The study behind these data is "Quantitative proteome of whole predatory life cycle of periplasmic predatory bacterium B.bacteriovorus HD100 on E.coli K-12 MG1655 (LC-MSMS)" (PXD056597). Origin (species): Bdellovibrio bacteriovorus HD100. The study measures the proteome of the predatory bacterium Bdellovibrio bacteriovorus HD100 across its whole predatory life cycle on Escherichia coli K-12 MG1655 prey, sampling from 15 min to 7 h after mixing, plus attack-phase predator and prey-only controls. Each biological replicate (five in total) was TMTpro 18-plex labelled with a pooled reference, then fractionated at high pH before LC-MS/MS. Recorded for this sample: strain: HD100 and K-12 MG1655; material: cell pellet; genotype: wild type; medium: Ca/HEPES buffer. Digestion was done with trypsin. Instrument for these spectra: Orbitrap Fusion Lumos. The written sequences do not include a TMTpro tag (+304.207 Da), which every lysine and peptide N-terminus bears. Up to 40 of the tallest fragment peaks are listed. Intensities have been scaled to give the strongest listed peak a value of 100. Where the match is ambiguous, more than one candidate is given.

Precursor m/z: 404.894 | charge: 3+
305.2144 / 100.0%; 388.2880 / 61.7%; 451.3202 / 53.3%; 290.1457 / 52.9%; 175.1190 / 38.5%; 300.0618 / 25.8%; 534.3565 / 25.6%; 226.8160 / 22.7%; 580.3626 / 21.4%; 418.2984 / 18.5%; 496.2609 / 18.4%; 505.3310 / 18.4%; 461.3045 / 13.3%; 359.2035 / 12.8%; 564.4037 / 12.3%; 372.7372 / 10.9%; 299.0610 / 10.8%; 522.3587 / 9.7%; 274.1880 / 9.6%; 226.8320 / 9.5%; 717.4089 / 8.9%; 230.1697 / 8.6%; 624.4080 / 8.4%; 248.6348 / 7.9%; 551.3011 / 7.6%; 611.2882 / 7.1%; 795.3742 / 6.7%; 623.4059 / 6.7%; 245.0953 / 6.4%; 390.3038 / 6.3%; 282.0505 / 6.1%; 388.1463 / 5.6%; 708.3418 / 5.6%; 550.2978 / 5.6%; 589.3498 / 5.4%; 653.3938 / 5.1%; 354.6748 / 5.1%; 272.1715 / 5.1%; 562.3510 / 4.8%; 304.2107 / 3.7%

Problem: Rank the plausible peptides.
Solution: LSPDHSPR
Est. probability: 0.99

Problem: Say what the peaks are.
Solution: {"175.1190": "y1", "272.1715": "y2", "359.2035": "y3", "496.2609": "y4", "248.6348": "y4²⁺", "611.2882": "y5", "708.3418": "y6", "354.6748": "y6²⁺", "795.3742": "y7", "418.2984": "b1", "505.3310": "b2", "717.4089": "b4", "390.3038": "a1", "305.2144": "intact tag"}